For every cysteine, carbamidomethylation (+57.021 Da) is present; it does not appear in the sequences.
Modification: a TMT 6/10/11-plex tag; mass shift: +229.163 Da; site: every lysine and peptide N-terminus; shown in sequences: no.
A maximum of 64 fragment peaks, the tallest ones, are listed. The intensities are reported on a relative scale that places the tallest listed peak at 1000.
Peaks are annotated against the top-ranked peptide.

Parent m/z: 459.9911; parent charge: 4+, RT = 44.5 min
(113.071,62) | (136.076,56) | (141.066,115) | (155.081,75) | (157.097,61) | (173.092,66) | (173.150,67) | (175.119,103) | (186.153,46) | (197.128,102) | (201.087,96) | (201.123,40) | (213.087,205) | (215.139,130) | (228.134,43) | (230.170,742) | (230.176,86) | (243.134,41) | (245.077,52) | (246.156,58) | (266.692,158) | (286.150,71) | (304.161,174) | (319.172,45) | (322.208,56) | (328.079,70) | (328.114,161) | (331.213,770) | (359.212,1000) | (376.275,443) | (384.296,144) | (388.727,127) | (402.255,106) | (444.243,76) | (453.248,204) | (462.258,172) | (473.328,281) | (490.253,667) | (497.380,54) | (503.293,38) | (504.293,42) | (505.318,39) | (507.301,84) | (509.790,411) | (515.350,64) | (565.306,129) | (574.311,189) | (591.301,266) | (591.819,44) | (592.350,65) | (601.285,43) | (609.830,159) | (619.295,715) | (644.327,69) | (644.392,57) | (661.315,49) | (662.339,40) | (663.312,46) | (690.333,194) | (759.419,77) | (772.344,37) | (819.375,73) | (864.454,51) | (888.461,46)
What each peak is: 376.28 = y1 +K; 266.69 = y2(2+) +R; 331.21 = y3(2+) +E; 388.73 = y4(2+) +D; 453.25 = y5(2+) +E; 509.79 = y6(2+) +L; 574.31 = y7(2+) +E; 609.83 = y8(2+) +A; 359.21 = b1 +E; 490.25 = b2 +M; 619.30 = b3 +E; 690.33 = b4 +A; 819.38 = b5 +E; 515.35 = y2-17; 644.39 = y3-17; 322.21 = y3-18(2+); 759.42 = y4-17; 888.46 = y5-17; 444.24 = y5-18(2+); 565.31 = y7-18(2+); 601.29 = b3-18; 462.26 = a2; 591.30 = a3; 662.34 = a4; 173.09 = int(EA-28); 201.09 = int(EA); 215.14 = int(EL-28); 243.13 = int(EL); 245.08 = int(ED); 286.15 = int(ER); 230.17 = cleaved tag
Possible sequences:
* EMEAELEDERK [high]
Modifications: only the fixed ones; Theoretical neutral mass: 1835.9341 Da; Error: +0.7 ppm; Matched intensity: 73%; Bonds covered: 10 of 10; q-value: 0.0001; Source protein: Myosin-9 (MYH9, P35579); Location: 1593-1603; Taxon: Homo sapiens; Observed mass: 1835.935 Da; Order not shown by the fragments: none

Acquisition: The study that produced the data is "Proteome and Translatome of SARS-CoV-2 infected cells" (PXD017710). The biological source of the sample is Homo sapiens. Conditions of this sample: run type: fraction series; material: cells; fraction: 1. The digesting enzyme was trypsin. MS instrument: Q Exactive HF | fragmentation: HCD.